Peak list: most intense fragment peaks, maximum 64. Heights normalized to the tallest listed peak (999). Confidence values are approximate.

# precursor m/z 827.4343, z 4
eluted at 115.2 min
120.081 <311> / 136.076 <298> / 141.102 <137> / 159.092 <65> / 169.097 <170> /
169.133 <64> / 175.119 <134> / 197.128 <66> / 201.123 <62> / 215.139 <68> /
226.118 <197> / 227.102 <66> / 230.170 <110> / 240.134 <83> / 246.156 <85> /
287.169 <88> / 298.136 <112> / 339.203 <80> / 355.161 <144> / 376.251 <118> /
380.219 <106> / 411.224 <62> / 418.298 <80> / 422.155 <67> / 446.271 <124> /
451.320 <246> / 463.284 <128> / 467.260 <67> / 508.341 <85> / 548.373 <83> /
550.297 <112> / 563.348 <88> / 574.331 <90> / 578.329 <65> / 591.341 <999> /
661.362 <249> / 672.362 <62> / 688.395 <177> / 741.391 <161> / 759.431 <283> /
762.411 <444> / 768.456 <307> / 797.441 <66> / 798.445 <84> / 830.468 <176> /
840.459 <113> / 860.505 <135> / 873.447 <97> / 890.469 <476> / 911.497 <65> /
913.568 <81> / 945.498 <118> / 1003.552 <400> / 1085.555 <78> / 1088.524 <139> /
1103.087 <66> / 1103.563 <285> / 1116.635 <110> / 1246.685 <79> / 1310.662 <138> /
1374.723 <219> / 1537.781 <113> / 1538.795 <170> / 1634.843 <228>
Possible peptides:
1) [TMTpro]-ASQPAADGTPAGLGATVYEEILQTSQSIAR, 99%
Mass error: +0.5 ppm; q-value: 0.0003; Protein match: Protein bassoon (Bsn, O88778); Residues: 1236-1265; Taxon: Rattus norvegicus; Order taken from the database: G8-T9, P10-V17, S27-I28
Labelled peaks: 591.34 -> b3 | 890.47 -> y8 | 762.41 -> y7 | 1003.55 -> y9 | 136.08 -> Y immonium | 1103.56 -> b9 | 759.43 -> b5 | 661.36 -> y6 | 1374.72 -> y12 | 226.12 -> QP internal | 688.40 -> b4 | 830.47 -> b6 | 169.10 -> PA internal | 1538.80 -> y13 isotope | 355.16 -> PAAD internal | 1310.66 -> b12-H2O | 141.10 -> PA-CO internal | 175.12 -> y1 | 463.28 -> b2 | 446.27 -> y4 | 945.50 -> b7 | 376.25 -> b1 | 1537.78 -> y13 | 1116.64 -> y10 | 873.45 -> y8-NH3 | 574.33 -> y5 | 563.35 -> a3 | 246.16 -> y2 | 240.13 -> PAA internal | 339.20 -> PAGL internal | 1085.56 -> b9-H2O | 422.16 -> YEE internal | 467.26 -> PAGLGA internal | 201.12 -> TV internal

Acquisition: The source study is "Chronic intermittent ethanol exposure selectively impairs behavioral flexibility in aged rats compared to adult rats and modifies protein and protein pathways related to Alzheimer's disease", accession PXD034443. Taxonomy: Rattus norvegicus. Conditions of this sample: material: hippocampus; time: young adult (8 weeks old at start); extract: phosphopeptide enrichment; tmt mix: ethanol gavage and water gavage rats; fraction: 3. The digestion used trypsin. Instrument for these spectra: Q Exactive HF.